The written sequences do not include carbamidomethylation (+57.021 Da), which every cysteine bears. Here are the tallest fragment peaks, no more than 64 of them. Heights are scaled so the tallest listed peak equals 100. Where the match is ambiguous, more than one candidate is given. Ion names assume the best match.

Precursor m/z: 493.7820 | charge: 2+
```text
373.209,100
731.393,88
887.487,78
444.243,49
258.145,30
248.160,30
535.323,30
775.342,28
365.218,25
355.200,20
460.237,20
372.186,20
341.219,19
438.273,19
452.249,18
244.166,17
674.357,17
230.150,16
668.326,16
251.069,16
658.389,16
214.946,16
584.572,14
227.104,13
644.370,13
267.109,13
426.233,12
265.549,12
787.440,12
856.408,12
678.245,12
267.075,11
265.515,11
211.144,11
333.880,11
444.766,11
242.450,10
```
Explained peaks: 373.209 -> y3 +PEK, 444.243 -> y4 +A, 644.370 -> y5 +K[Lactyl], 731.393 -> y6 +S, 887.487 -> y8 +GV, 258.145 -> y2-H2O, 355.200 -> y3-H2O, 426.233 -> y4-H2O, 227.104 -> PE internal
Proposed sequence: VGVSK[Lactyl]APEK, leaning
Measured neutral mass: 985.549 Da

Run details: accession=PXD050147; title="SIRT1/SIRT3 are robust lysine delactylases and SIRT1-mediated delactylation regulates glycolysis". This sample is of Homo sapiens origin. Conditions of this sample: strain: HepG2; material: cells; health: hepatoblastoma; genotype: SIRT1 knockout; extract: lysine lactylation peptide enrichment (pan anti-Kla). Proteins were digested with trypsin. Instrument = Q Exactive HF; fragmentation = HCD.